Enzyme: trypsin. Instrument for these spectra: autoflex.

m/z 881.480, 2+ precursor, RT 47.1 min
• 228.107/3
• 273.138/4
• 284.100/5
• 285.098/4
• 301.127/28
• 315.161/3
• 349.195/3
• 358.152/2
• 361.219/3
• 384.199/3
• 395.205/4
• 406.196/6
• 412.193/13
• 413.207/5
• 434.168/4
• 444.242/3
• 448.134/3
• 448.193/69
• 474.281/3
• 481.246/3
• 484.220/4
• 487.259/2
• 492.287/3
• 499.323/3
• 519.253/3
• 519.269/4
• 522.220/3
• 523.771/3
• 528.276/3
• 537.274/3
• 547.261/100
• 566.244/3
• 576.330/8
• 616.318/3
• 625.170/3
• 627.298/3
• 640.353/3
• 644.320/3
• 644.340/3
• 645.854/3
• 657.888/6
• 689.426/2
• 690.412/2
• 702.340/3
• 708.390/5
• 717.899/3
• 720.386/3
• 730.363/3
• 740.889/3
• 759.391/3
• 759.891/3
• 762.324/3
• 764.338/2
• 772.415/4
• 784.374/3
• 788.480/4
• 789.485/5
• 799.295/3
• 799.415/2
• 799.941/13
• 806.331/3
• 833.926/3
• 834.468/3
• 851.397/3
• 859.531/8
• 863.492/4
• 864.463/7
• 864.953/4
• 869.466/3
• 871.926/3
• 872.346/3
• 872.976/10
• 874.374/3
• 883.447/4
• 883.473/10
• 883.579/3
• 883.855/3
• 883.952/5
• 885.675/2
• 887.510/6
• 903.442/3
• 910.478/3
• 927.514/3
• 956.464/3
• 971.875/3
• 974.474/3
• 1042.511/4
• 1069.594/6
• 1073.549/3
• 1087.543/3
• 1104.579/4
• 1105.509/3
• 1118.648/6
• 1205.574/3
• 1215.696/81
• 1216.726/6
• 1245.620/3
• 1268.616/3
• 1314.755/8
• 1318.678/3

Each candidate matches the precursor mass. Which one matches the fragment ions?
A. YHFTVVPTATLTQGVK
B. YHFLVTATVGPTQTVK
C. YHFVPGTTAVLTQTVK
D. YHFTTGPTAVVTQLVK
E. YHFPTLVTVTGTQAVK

It's C: YHFVPGTTAVLTQTVK. The matched b and y ions number 5 for A, 7 for B, 18 for C, 6 for D and 6 for E.

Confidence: very high, 99%
Peaks accounted for:
273.14	a_2
301.13	b_2
444.24	int. LTQT
448.19	b_3
519.27	a_4
528.28	b_10-H2O 2+
537.27	b_10 2+
547.26	b_4
576.33	y_5
644.32	b_5
644.34	b_12 2+
657.89	y_13 2+
689.43	y_6
784.37	b_7-H2O
788.48	y_7
799.42	b_15-H2O 2+
799.94	y_15 2+
859.53	y_8
872.98	precursor-NH3 2+
903.44	b_8
956.46	b_9-H2O
974.47	b_9
1073.55	b_10
1118.65	y_11
1215.70	y_12
1314.76	y_13